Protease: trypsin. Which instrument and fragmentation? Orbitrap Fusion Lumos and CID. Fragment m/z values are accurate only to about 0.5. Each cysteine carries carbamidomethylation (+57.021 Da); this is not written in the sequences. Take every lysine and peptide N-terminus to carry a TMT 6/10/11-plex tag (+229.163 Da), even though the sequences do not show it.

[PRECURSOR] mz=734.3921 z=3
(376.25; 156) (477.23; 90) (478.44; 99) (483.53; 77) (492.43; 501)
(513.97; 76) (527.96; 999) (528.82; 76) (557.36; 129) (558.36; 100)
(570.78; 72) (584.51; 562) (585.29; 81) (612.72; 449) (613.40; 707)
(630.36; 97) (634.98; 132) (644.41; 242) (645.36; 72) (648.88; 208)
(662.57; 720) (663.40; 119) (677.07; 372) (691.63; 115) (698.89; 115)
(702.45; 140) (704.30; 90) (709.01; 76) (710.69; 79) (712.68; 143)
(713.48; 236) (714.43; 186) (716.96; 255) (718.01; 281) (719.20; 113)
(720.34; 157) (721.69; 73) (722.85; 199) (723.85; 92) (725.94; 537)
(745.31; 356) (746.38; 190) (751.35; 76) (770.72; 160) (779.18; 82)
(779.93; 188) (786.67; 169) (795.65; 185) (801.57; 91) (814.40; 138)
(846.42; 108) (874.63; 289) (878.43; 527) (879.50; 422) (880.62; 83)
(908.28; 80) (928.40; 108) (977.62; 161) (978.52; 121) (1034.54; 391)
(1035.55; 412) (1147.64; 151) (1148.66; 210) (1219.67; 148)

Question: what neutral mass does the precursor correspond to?
With 1.00728 as the proton mass, (m/z − 1.00728) × 3 = 2200.154 Da.

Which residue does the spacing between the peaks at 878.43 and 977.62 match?
Measured gap 99.19 versus residue mass 99.07: a match to valine (V).

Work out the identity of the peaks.
557.36: y(5) | 644.41: y(6) +S | 878.43: y(8) +FS | 977.62: y(9) +V | 1034.54: y(10) +G | 1147.64: y(11) +L | 786.67: y(15)++ | 630.36: b(3) +WVD | 745.31: b(4) +D | 846.42: b(5) +T | 492.43: b(6)++ +H | 527.96: b(7)++ +A | 584.51: b(8)++ +L | 612.72: b(9)++ +G | 662.57: b(10)++ +V | 928.40: b(15)++ | 645.36: y(6) isotope | 746.38: b(4) isotope

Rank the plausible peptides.
WVDDTHALGVFSSPITAR (very high)

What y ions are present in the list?
y5, y6, y8, y9, y10, y11 and y15.

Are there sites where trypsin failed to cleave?
Count: 0.

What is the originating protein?
Coiled-coil domain-containing protein R3HCC1L (R3HCC1L, Q7Z5L2), residues 676 to 693.

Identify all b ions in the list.
b3, b4, b5, b6, b7, b8, b9, b10 and b15.